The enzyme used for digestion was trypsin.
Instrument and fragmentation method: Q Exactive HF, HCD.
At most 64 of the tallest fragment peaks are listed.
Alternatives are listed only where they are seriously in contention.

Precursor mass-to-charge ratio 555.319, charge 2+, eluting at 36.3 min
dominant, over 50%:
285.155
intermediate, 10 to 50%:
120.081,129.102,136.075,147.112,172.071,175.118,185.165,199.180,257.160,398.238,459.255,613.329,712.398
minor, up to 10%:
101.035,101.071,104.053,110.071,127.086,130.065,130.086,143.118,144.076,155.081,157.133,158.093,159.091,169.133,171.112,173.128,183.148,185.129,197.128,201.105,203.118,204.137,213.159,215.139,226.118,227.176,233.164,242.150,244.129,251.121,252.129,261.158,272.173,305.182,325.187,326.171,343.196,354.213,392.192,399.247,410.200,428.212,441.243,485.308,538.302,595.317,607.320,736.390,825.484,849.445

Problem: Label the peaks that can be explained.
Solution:
101.04,b1
127.09,internal GP-CO
129.10,y1-H2O
130.09,y1-NH3
144.08,a2
147.11,y1
155.08,internal GP
157.13,internal AL-CO
172.07,b2
185.13,internal AL
185.17,internal LV-CO
199.18,internal LL-CO
213.16,internal LV
227.18,internal LL
257.16,a3
285.16,b3
305.18,y3
398.24,b4
410.20,internal PPGTG
441.24,y5-H2O
459.26,y5
538.30,y6-H2O
595.32,y7-H2O
613.33,y7
712.40,y8
825.48,y9

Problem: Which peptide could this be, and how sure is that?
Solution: [Carbamyl]-GALLVGPPGTGK
Reliability: 90%

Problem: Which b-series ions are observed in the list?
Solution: b1, b2, b3 and b4.